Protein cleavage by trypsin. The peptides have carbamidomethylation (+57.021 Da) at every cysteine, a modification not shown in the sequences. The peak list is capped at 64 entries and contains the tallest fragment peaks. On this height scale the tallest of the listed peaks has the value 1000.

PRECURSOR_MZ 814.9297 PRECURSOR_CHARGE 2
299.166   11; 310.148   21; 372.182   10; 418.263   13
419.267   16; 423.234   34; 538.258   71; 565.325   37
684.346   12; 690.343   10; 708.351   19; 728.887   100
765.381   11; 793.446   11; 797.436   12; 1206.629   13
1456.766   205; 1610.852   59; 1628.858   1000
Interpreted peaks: 418.263 y4, 565.325 y5, 793.446 y7, 1206.629 y11, 1456.766 y13, 728.887 y13^2, 310.148 b3, 423.234 b4, 538.258 b5, 690.343 b7-H2O, 1628.858 parent
Sequences that fit:
1. TAHLDGLQEVFGLTK (confidence 99%)
Mods: none | Molecular formula: C73H117N19O23 | Calculated mass: 1627.8570 Da | Mass error: -7.4 ppm | Matched intensity: 91% | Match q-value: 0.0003 | Measured neutral mass: 1627.845 Da | Termini: one end was not made by the enzyme | Order taken from the database: T1-A2, G6-Q8, E9-V10, G12-K15